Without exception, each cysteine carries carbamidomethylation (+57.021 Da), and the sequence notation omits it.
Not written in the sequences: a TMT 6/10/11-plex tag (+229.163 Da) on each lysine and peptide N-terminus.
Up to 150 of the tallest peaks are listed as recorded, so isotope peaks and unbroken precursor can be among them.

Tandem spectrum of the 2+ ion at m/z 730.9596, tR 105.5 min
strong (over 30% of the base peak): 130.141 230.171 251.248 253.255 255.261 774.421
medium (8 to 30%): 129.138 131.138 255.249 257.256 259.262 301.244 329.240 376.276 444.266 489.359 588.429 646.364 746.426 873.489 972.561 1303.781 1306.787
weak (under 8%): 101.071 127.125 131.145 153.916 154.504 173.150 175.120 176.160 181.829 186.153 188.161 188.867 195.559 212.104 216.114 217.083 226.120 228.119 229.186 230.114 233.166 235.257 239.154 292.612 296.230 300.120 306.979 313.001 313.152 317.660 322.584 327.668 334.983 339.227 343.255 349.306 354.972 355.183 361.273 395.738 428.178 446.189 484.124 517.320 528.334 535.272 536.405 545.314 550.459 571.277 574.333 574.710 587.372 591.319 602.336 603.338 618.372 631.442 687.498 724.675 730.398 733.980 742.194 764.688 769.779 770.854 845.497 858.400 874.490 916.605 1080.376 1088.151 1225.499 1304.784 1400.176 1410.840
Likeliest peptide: VDTTQVVLK (confidence 99%)
Modifications: only the fixed ones
Calculated monoisotopic mass: 1459.9016 Da
Intensity explained: 44%
Bonds covered: 8 of 8
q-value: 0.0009
Source protein: Septin 7 (MGAL_10B012631, A0A8B6EAT0)
Observed mass: 1459.905 Da
Order not shown by the fragments: none
Peak labels: 101.07 is Q immonium; 127.13 is reporter ion; 129.14 is reporter ion; 130.14 is reporter ion; 131.14 is reporter ion; 131.15 is reporter ion; 230.17 is tag ion; 301.24 is a1; 329.24 is b1; 376.28 is y1; 444.27 is b2; 446.19 is int. DTTQ; 489.36 is y2; 517.32 is a3; 545.31 is b3; 588.43 is y3; 646.36 is b4; 687.50 is y4; 746.43 is a5; 774.42 is b5; 845.50 is a6; 873.49 is b6; 874.49 is b6 isotope; 916.61 is y6; 972.56 is b7

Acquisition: The sample originates from Mytilus galloprovincialis. Recorded for this sample: run type: fraction series; material: hemocytes; tmt mix: 5 control and 5 Vibrio splendidus infected pools; fraction: high pH fraction 6. Digestion enzyme: trypsin. Instrument: LTQ Orbitrap Elite.